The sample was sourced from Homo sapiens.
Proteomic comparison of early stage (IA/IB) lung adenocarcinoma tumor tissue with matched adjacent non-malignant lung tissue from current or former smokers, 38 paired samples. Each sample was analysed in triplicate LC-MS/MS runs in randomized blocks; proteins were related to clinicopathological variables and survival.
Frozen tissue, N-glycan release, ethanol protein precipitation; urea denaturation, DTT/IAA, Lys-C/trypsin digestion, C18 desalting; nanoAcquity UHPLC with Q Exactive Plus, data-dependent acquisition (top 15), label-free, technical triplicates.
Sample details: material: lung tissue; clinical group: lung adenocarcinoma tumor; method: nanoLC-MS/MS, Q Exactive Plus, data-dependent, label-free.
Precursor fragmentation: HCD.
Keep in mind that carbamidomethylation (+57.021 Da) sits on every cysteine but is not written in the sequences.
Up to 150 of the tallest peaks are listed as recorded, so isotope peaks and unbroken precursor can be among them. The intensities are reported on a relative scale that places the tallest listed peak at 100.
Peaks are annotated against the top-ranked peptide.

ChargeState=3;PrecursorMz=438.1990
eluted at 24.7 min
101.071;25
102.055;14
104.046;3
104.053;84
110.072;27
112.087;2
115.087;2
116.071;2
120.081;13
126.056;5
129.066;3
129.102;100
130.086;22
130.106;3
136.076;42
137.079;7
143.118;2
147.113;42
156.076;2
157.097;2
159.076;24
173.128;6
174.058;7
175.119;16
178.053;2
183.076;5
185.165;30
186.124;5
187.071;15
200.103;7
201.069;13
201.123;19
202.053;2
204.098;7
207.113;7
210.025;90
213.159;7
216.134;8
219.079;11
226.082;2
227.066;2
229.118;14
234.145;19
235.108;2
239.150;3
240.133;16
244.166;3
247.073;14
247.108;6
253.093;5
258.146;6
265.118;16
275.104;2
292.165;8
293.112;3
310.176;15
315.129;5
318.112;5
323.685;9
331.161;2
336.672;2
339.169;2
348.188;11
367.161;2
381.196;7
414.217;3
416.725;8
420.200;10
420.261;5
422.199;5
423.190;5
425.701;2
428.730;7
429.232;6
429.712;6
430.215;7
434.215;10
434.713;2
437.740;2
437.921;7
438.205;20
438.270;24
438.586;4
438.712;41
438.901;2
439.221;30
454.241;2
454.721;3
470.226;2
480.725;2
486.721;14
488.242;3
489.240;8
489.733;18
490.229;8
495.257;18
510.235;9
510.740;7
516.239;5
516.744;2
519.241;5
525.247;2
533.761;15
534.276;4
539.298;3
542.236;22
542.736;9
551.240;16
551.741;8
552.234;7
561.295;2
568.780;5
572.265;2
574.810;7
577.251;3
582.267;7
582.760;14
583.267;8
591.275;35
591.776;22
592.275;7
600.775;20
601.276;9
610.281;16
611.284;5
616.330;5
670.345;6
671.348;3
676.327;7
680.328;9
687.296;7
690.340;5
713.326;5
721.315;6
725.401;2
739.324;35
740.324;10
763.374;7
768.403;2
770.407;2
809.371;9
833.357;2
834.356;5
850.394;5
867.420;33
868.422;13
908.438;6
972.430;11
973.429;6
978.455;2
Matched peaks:
* 147.113 = y1 +K
* 234.145 = y2 +S
* 348.188 = y3 +N
* 495.257 = y4 +F
* 610.281 = y5 +D
* 739.324 = y6 +E
* 867.420 = y7 +K
* 434.215 = y7++
* 533.761 = y9++ +AQ
* 591.275 = y10++ +D
* 247.073 = b2 +MD
* 318.112 = b3 +A
* 129.102 = y1-H2O
* 130.086 = y1-NH3
* 216.134 = y2-H2O
* 331.161 = y3-NH3
* 721.315 = y6-H2O
* 850.394 = y7-NH3
* 425.701 = y7-NH3++
* 978.455 = y8-NH3
* 489.240 = y8-H2O++
* 489.733 = y8-NH3++
* 525.247 = y9-NH3++
* 582.267 = y10-H2O++
* 582.760 = y10-NH3++
* 219.079 = a2
* 315.129 = int. DAQ
* 101.071 = imm(Q)
* 102.055 = imm(E)
* 104.053 = imm(M)
* 120.081 = imm(F)
* 130.106 = y1-H2O iso1
* 434.713 = y7++ iso1
* 583.267 = y10-NH3++ iso1
* 591.776 = y10++ iso1
* 592.275 = y10++ iso2
* 611.284 = y5 iso1
* 740.324 = y6 iso1
* 868.422 = y7 iso1
Possible sequences:
* MDAQKEDFNSK: secure
Molecular formula: C54H85N15O21S; Calculated mass: 1311.5765 Da; Precursor error: -1.0 ppm; Protein match: Laminin subunit beta-2 (LAMB2, P55268); Location: 1372-1382; Organism: Homo sapiens; Residues whose order the peaks leave open: none